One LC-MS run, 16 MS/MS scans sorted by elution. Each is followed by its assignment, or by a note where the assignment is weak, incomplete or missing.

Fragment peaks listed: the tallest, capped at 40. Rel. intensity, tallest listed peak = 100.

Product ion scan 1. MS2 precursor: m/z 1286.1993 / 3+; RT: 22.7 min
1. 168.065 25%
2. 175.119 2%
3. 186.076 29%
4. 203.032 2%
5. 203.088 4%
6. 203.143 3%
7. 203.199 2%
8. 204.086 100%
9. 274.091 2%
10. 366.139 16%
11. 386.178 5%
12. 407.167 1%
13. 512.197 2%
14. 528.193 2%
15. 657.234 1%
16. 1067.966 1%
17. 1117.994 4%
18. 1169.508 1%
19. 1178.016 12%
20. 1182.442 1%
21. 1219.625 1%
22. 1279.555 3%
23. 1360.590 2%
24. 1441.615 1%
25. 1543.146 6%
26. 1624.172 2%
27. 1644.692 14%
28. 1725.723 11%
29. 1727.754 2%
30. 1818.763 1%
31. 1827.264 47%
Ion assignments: -
Rank 1: no confident match

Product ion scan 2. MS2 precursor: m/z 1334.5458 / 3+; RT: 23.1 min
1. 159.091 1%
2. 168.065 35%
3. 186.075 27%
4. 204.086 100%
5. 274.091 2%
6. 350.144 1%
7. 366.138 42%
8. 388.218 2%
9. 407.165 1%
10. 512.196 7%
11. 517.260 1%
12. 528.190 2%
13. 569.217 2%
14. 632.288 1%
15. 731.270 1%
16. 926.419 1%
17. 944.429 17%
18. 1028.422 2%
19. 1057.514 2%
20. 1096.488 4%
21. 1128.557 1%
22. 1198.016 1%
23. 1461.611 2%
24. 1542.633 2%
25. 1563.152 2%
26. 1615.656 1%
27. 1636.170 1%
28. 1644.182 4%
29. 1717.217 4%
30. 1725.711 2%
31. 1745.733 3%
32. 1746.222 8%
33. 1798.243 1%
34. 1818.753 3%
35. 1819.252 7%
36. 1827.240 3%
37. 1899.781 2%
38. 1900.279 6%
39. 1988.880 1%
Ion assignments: 159.091 = imm. W, 168.065 = HexNAc-2H2O oxonium, 186.075 = HexNAc-H2O oxonium, 204.086 = HexNAc oxonium, 366.138 = HexHexNAc oxonium, 388.218 = y4+, 512.196 = HexHexNAcFuc oxonium, 517.260 = y5+, 528.190 = Hex2HexNAc oxonium, 632.288 = y6+, 926.419 = y9-H2O+, 944.429 = y9+, 1028.422 = b9-NH3+, 1057.514 = y10+, 1096.488 = Y1++, 1128.557 = y11+, 1198.016 = Y2++, 1988.880 = Y0+
Rank 1: WN[Glycan:HexNAc6Hex4Fuc1]NTGC[Carbamidomethyl]QALPSQDEGPSK
Posterior probability: 90%
Error: +0.2 ppm | Backbone bonds with an ion: 6 of 17

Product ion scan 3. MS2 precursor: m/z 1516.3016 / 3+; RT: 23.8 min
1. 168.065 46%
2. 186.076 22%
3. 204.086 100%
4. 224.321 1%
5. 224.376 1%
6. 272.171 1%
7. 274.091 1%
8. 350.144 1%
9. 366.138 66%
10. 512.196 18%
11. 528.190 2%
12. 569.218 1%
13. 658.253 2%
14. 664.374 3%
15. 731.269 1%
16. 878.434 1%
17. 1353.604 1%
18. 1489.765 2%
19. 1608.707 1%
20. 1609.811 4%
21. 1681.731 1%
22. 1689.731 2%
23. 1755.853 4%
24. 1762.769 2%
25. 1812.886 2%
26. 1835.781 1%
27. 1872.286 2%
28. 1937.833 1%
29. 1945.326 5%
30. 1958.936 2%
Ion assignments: -
Rank 1: not identified

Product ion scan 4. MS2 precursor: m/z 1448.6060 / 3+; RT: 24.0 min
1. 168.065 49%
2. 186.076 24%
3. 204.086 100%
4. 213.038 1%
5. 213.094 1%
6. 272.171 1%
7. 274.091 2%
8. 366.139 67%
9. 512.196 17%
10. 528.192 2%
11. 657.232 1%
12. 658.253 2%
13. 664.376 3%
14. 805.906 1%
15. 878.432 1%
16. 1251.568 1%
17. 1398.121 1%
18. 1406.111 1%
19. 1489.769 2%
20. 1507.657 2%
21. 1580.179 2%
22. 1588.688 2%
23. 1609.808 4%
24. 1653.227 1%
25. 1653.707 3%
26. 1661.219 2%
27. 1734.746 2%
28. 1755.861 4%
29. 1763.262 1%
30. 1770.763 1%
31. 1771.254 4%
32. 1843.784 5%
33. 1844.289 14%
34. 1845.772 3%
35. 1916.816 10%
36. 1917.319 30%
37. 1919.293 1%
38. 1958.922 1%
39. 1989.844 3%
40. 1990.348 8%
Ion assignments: -
Rank 1: not identified

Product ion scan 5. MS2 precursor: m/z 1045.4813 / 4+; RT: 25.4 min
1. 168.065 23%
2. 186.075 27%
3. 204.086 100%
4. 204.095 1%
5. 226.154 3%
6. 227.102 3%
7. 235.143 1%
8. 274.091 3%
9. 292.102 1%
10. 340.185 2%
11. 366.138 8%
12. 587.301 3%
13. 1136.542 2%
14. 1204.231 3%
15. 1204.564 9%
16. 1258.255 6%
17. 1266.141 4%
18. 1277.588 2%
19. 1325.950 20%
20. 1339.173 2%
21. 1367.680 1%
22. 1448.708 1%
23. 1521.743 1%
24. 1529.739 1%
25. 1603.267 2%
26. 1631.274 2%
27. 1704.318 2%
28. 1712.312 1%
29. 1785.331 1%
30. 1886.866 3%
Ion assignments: -
Rank 1: no peptide assigned

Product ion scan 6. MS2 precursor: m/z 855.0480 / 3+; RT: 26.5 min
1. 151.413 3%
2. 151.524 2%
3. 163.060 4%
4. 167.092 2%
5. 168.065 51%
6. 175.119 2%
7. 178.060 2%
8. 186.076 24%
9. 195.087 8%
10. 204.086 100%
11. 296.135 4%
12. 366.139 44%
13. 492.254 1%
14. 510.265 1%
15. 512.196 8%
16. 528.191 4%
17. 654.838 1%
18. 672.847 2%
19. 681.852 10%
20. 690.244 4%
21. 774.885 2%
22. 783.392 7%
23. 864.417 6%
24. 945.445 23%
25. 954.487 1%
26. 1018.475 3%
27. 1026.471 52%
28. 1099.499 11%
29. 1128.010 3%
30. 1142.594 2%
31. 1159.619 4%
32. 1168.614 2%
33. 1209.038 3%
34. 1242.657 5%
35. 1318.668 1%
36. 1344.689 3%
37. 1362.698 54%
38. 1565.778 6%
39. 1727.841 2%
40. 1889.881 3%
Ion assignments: 167.092 = a2+, 168.065 = HexNAc-2H2O oxonium, 175.119 = y1+, 186.076 = HexNAc-H2O oxonium, 195.087 = b2+, 204.086 = HexNAc oxonium, 296.135 = b3+, 366.139 = HexHexNAc oxonium, 492.254 = b5-H2O+, 510.265 = b5+, 512.196 = HexHexNAcFuc oxonium, 528.191 = Hex2HexNAc oxonium, 681.852 = Y1++, 783.392 = Y2++, 864.417 = Y3++, 945.445 = Y4++, 1026.471 = Y5++, 1159.619 = Y0+, 1362.698 = Y1+, 1565.778 = Y2+, 1727.841 = Y3+, 1889.881 = Y4+
Rank 1: GHTLTLN[Glycan:HexNAc3Hex4Fuc1]FTR
Posterior probability: 90%
Error: +0.1 ppm | Backbone bonds with an ion: 4 of 9

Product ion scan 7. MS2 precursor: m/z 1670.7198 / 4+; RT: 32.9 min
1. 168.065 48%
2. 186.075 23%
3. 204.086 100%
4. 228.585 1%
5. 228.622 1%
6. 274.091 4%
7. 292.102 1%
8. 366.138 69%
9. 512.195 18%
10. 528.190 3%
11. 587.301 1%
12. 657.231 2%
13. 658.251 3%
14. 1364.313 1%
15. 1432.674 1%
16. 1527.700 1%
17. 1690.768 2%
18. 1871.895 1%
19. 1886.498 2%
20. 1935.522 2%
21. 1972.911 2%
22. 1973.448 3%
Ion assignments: -
Rank 1: no peptide assigned

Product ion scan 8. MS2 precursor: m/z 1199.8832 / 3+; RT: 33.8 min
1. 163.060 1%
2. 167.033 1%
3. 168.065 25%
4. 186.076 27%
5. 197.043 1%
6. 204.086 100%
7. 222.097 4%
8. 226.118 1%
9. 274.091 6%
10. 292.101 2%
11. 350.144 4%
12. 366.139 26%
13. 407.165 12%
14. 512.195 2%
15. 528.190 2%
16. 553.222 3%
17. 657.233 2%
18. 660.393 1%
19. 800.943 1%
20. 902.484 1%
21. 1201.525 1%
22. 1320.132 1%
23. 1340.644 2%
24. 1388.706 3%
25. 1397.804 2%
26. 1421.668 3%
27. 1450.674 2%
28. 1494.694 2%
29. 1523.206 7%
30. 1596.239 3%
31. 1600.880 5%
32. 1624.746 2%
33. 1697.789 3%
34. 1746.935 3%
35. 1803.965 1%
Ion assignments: -
Rank 1: no confident match

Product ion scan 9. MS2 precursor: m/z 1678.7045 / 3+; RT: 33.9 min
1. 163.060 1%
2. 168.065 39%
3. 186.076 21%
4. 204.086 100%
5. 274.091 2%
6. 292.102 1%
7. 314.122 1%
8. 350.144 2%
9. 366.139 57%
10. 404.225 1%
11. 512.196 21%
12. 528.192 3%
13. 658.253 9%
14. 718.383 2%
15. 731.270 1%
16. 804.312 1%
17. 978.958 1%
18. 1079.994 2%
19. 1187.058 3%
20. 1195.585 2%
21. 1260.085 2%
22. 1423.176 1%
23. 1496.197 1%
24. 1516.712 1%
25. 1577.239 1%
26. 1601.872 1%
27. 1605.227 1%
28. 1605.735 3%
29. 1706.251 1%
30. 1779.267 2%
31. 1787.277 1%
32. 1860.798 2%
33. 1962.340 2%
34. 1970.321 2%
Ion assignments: 168.065 = HexNAc-2H2O oxonium, 186.076 = HexNAc-H2O oxonium, 204.086 = HexNAc oxonium, 366.139 = HexHexNAc oxonium, 404.225 = y4+, 512.196 = HexHexNAcFuc oxonium, 528.192 = Hex2HexNAc oxonium, 718.383 = y7+, 1187.058 = Y1++, 1195.585 = y11+, 1260.085 = Y1+Fuc++, 1516.712 = y14+
Rank 1: ITPNNNGTYAC[Carbamidomethyl]FVSNLATGR, glycosylated (about 2864 Da of glycan, composition uncertain)
Posterior probability: 90%

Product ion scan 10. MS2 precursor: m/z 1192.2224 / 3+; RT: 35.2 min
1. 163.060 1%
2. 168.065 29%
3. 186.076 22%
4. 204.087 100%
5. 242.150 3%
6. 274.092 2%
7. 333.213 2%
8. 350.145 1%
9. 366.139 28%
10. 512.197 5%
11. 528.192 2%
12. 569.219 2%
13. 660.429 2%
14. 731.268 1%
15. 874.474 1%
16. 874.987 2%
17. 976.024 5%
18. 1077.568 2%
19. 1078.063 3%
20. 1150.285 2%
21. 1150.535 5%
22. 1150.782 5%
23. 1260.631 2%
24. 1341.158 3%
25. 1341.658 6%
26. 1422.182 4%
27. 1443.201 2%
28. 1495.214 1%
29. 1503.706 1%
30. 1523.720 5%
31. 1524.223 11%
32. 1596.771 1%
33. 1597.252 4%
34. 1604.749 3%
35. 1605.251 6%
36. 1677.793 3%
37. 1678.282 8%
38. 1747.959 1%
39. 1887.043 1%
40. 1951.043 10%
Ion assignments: 168.065 = HexNAc-2H2O oxonium, 186.076 = HexNAc-H2O oxonium, 204.087 = HexNAc oxonium, 242.150 = b2+, 333.213 = y3+, 366.139 = HexHexNAc oxonium, 528.192 = Hex2HexNAc oxonium, 660.429 = y6+, 874.474 = Y0++, 976.024 = Y1++, 1077.568 = Y2++, 1078.063 = Y2++ isotope, 1747.959 = Y0+, 1951.043 = Y1+
Rank 1: LQLSNGNM[Oxidation]TLTLLSVK carrying about 1826 Da of N-glycan of unsettled composition, taking the precursor as the M+1 isotope peak
Posterior probability: 90%

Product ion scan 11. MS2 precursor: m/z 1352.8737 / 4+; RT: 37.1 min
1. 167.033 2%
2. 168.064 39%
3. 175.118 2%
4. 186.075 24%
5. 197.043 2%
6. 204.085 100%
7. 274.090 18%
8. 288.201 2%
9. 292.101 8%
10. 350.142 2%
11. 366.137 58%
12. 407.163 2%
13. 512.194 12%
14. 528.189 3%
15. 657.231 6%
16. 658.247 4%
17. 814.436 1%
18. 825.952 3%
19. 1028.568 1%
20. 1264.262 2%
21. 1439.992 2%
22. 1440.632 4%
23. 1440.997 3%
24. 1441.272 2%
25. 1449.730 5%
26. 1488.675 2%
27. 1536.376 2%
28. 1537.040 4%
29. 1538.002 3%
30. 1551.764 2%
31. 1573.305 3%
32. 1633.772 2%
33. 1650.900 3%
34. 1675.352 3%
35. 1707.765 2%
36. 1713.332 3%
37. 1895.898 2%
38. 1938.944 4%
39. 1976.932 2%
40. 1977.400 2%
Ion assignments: -
Rank 1: none found

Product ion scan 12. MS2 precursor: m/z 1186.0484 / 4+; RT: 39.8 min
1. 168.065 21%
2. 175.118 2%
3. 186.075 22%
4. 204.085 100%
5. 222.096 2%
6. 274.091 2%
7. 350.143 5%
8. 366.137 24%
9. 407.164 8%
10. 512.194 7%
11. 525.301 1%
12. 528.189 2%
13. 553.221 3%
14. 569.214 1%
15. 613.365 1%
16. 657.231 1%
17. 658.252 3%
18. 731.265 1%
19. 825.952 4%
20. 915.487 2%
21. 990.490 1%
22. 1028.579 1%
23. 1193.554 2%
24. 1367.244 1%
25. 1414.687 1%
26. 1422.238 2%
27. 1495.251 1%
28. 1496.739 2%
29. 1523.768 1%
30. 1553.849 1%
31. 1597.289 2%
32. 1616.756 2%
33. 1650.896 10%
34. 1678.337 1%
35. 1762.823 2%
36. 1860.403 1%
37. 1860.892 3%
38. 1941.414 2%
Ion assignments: 168.065 = HexNAc-2H2O oxonium, 175.118 = y1+, 186.075 = HexNAc-H2O oxonium, 204.085 = HexNAc oxonium, 274.091 = NeuAc-H2O oxonium, 366.137 = HexHexNAc oxonium, 512.194 = HexHexNAcFuc oxonium, 525.301 = int(PITNV), 528.189 = Hex2HexNAc oxonium, 613.365 = y5+, 657.231 = HexHexNAcNeuAc oxonium, 825.952 = y15++, 915.487 = y8+, 990.490 = b9+, 1028.579 = y9+, 1422.238 = Y1++, 1495.251 = Y1+Fuc++, 1496.739 = b14-NH3+, 1523.768 = Y2++, 1553.849 = y14+, 1650.896 = y15+
Rank 1: SNYTPITNVPPEVTVLTNSPVELR, glycosylated (about 2101 Da of glycan, composition uncertain)
Posterior probability: 90%

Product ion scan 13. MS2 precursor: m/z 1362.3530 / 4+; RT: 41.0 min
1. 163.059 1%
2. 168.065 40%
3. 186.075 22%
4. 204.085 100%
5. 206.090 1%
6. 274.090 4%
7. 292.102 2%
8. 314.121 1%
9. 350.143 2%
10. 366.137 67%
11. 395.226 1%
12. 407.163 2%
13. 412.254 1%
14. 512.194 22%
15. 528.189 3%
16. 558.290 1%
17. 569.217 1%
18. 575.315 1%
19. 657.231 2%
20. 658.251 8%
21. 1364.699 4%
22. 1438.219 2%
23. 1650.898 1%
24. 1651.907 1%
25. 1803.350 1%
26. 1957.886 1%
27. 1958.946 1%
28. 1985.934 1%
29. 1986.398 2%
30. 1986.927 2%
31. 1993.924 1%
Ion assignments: -
Rank 1: unassigned

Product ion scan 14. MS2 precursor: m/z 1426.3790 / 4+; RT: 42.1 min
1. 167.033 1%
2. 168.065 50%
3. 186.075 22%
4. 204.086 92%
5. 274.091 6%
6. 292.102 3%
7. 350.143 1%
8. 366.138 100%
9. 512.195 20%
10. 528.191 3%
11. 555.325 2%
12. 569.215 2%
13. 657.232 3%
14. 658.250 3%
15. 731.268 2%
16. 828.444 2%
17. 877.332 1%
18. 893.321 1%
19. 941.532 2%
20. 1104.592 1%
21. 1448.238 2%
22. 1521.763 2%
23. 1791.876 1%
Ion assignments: -
Rank 1: none found

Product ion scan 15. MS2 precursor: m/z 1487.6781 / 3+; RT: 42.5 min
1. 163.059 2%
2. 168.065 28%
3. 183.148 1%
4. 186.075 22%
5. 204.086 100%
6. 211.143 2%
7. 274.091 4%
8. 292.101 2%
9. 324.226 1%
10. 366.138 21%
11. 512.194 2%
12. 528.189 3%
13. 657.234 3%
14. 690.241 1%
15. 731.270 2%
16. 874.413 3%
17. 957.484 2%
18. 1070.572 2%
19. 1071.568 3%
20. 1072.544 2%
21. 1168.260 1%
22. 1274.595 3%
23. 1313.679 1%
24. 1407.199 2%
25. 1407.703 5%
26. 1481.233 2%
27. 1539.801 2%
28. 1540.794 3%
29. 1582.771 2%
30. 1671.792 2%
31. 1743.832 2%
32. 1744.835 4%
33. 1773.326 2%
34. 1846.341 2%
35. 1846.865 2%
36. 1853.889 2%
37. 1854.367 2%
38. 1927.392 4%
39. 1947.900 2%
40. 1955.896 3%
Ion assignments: -
Rank 1: unknown

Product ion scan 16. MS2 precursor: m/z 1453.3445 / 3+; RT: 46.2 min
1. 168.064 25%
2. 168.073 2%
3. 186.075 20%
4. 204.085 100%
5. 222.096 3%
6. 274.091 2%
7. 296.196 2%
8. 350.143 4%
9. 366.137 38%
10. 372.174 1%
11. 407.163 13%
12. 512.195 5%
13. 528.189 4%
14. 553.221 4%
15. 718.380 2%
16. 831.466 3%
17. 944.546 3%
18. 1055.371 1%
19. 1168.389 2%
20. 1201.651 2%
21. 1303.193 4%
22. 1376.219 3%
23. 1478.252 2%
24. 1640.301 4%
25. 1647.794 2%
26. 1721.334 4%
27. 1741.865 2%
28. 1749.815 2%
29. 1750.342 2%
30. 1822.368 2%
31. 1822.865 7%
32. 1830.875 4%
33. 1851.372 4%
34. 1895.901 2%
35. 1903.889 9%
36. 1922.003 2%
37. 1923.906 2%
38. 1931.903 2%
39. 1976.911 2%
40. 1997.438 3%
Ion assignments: -
Rank 1: unidentified

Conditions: The proteins underwent trypsin digestion. Fragmentation: HCD.